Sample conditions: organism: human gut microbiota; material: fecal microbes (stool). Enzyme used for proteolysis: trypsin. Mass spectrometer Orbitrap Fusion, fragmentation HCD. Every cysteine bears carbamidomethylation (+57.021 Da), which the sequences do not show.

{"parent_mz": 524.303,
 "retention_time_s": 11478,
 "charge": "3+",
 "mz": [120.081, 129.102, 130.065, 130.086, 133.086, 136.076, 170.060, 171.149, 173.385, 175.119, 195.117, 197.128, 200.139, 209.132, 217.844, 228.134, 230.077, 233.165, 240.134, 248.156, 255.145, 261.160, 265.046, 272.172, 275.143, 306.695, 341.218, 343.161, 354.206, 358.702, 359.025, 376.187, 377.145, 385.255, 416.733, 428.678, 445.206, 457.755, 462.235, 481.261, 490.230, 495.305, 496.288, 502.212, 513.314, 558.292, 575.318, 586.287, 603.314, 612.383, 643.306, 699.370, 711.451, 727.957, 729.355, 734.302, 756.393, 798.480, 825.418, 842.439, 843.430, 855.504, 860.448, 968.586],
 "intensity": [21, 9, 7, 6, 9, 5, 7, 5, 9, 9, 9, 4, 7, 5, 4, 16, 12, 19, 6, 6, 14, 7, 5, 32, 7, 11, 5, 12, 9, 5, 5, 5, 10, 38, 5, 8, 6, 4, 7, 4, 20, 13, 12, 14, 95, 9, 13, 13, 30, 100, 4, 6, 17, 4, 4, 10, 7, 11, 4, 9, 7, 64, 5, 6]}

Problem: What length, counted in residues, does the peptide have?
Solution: 14 amino acid residues.

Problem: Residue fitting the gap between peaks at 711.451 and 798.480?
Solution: They sit 87.029 apart, and that matches serine (S) (residue mass 87.032).

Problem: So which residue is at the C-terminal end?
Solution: That is arginine (R).

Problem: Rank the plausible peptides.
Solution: LFDNILGSVVQIPR
Assignment confidence: confident

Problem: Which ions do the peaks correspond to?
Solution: y5 = 612.383, y4 = 513.314, y8 = 855.504, y3 = 385.255, y2 = 272.172, b5 = 603.314, imm. F = 120.081, b4 = 490.230, a2 = 233.165, y6 = 711.451, internal NI = 228.134, y2-NH3 = 255.145, a5 = 575.318, y4-H2O = 495.305, b5-NH3 = 586.287, internal DN = 230.077, y4-NH3 = 496.288, internal DNI = 343.161, y7 = 798.480, y5++ = 306.695, internal FDN = 377.145, b8-H2O = 842.439, y1 = 175.119, b8-NH3 = 843.430, a4 = 462.235, internal NI-CO = 200.139, b2 = 261.160, b7-NH3 = 756.393, b6-NH3 = 699.370, y9 = 968.586, internal NIL = 341.218, b8 = 860.448, b3 = 376.187

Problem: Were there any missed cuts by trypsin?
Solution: No missed cleavages.

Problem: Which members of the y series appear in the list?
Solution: y1, y2, y3, y4, y5, y6, y7, y8 and y9.